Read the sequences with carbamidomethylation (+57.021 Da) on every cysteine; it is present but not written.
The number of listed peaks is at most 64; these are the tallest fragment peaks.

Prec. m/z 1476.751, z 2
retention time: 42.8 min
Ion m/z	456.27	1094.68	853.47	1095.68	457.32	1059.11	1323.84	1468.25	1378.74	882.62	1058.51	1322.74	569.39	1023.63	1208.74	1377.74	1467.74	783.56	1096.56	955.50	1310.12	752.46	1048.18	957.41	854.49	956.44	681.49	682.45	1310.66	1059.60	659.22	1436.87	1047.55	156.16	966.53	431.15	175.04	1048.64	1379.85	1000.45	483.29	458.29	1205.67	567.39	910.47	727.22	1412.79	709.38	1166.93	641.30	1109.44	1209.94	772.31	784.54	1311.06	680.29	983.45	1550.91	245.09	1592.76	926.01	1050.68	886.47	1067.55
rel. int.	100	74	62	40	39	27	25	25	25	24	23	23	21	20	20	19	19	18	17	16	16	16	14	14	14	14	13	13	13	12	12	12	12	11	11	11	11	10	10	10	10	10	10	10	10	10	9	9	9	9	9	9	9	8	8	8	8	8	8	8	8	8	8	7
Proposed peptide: SVFPIHATGITSTIDSTEELPTGDLTIH [0.90]
Modifications: none | Monoisotopic mass: 2951.4764 Da | Intensity explained: 21% | Cleavages seen: 10 of 27 | Protein: Uncharacterized protein (Nmar_1547, A9A4Y9) | Position in protein: 1045-1072 | Precursor neutral mass: 2951.487 Da
Peak assignments:
y1 +H 156.16
y4 +LTI 483.29
y9 966.53
y13 1412.79
y25(2+) 1310.12
b4 431.15
b6 +IH 681.49
b7 +A 752.46
b9 +TG 910.47
b10 +I 1023.63
a9 882.62
y8 or b8 853.47
p-H2O(2+) 1467.74

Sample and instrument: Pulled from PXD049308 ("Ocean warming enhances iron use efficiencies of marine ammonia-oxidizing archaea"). Biological source: Nitrosopumilus maritimus SCM1. Conditions of this sample: strain: SCM1; material: whole cells; medium: trace metal clean medium with 1 mM ammonia. Digested with trypsin. Measurements were performed with Orbitrap Fusion as the instrument. Fragment tolerance: 0.5 m/z.